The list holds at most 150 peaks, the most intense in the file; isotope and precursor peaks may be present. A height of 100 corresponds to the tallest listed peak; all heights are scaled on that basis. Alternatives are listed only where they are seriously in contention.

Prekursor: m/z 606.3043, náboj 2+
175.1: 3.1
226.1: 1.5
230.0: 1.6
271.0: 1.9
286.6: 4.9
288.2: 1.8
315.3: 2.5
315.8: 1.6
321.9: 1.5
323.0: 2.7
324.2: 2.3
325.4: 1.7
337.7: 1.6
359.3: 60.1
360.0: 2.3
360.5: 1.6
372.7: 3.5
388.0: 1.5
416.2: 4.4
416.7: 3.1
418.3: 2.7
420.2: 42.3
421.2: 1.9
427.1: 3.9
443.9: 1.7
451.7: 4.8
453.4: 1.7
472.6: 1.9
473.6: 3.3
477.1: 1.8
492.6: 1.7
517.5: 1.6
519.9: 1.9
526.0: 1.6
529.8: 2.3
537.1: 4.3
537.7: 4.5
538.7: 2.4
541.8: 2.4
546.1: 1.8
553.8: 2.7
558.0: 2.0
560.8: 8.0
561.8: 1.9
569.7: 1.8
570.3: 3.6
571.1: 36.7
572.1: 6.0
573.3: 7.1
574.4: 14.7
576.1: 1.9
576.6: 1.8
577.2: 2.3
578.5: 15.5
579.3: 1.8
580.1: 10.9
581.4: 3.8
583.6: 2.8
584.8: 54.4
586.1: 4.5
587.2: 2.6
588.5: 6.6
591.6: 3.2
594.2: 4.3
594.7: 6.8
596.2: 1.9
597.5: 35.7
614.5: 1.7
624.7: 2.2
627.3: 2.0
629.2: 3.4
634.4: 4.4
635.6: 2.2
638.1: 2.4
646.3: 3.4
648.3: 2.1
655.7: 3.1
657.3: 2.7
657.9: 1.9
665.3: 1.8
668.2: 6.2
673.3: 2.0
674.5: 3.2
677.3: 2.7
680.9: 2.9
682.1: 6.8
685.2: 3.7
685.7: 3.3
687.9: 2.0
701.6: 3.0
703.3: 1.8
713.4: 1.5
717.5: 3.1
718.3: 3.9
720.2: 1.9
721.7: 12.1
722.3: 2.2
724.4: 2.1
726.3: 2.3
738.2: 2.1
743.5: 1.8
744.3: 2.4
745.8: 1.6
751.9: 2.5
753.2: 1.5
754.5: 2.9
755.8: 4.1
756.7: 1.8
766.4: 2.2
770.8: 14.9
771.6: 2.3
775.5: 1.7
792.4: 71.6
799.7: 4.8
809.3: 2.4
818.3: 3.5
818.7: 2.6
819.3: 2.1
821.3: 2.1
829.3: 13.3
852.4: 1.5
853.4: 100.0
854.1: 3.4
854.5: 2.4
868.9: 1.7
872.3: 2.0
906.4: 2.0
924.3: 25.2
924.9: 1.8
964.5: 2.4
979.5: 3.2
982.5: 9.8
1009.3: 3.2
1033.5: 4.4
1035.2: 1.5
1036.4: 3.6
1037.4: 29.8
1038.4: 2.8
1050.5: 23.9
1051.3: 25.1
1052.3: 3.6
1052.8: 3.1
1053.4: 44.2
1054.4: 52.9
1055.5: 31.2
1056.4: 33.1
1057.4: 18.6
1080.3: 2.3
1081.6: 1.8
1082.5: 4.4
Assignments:
* 175.1 = y_1+
* 359.3 = y_3+
* 420.2 = b_1+
* 421.2 = b_1+ 13C
* 578.5 = b_3+
* 579.3 = b_3+ 13C
* 597.5 = prec-H2O++
* 634.4 = y_5+
* 718.3 = y_6-NH3+
* 792.4 = y_7+
* 853.4 = b_5+
* 906.4 = b_6-H2O+
* 924.3 = b_6+
* 1037.4 = b_7+
* 1038.4 = b_7+ 13C
ID: [TMTpro]-DGTC[Carbamidomethyl]DALR (95%)
PTMs: a TMTpro tag on the N-terminus and carbamidomethylation on C4
Formula: C42[13C]7H83N13[15N]2O18S
Precursor mass error: +0.3 ppm
Bond coverage: 5 of 7
Organism: Mus musculus

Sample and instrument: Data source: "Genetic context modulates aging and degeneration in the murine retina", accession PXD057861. Organism(s): Mus musculus. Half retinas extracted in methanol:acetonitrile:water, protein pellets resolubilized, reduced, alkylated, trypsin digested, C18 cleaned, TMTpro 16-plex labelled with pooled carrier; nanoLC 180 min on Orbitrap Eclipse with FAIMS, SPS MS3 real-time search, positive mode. The sample: material: retina; mixed conditions: nine mouse strains at 4, 12 and 18 months, both sexes, plus pooled carrier channel. The protease here was trypsin. Instrument: Orbitrap Eclipse; fragmentation: CID. The fragment scans are low resolution (about ±0.5 m/z).